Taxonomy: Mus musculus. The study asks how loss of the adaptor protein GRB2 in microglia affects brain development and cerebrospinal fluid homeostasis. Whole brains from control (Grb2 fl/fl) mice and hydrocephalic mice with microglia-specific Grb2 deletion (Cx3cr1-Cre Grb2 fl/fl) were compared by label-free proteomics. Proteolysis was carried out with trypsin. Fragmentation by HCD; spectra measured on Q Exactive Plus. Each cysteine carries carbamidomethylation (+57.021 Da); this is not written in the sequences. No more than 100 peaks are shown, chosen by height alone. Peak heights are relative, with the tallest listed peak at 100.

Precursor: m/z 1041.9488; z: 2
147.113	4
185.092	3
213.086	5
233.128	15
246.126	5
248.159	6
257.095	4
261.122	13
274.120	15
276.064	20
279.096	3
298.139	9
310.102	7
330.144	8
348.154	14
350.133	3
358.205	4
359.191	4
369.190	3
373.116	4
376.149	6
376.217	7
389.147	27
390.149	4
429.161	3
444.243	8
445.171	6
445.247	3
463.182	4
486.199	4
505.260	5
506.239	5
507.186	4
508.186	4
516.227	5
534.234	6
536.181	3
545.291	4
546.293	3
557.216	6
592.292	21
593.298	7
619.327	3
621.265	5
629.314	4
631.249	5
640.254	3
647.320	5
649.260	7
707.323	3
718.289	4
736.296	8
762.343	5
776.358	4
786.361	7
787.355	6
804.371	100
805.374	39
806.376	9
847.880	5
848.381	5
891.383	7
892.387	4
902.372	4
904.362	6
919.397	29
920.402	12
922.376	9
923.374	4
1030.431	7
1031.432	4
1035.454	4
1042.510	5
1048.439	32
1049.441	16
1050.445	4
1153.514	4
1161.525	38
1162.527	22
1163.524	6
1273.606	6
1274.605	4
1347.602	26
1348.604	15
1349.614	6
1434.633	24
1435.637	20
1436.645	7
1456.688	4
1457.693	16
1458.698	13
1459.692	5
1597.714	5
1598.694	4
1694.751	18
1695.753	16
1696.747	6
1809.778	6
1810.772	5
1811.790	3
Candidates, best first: {"ICDPYSWLEDPDSEQTK": "99%"}
Modified residues: only the fixed ones; Elemental formula: C90H131N21O34S; Precursor mass error: -2.8 ppm; Matched intensity: 82%; Cleavages seen: 15 of 16; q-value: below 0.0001; Species: Mus musculus; Measured neutral mass: 2081.883 Da; Stretches of unproven order: I1-C2
Ions assigned: y1 147.113, int(DP-CO) 185.092, int(DP) 213.086, int(PY-CO) 233.128, a2 246.126, y2 248.159, int(PY) 261.122, b2 274.120, int(CD) 276.064, int(PYS-H2O) 330.144, int(PYS) 348.154, y3-H2O 358.205, y3-NH3 359.191, int(CDP) 373.116, int(DPY) 376.149, y3 376.217, b3 389.147, b3 iso1 390.149, int(PDSE) 429.161, int(DPYS) 463.182, b4 486.199, y4 505.260, int(PYSW) 534.234, int(CDPY) 536.181, int(PDSEQ) 557.216, y5 592.292, y5 iso1 593.298, a5 621.265, b5-H2O 631.249, int(PYSWL) 647.320, b5 649.260, y6 707.323, b6-H2O 718.289, b6 736.296, int(PYSWLE) 776.358, y7-H2O 786.361, y7 804.371, y7 iso1 805.374, y7 iso2 806.376, y14(2+) 847.880, y14(2+) iso1 848.381, y8-NH3 902.372, b7-H2O 904.362, y8 919.397, y8 iso1 920.402, b7 922.376, b7 iso1 923.374, y9-H2O 1030.431, y9-H2O iso1 1031.432, b8 1035.454, y9 1048.439, y9 iso1 1049.441, y9 iso2 1050.445, y10 1161.525, y10 iso1 1162.527, y10 iso2 1163.524, y11 1347.602, y11 iso1 1348.604, y11 iso2 1349.614, y12 1434.633, y12 iso1 1435.637, y12 iso2 1436.645, y14 1694.751, y14 iso1 1695.753, y14 iso2 1696.747, y15 1809.778, y15 iso1 1810.772, y15 iso2 1811.790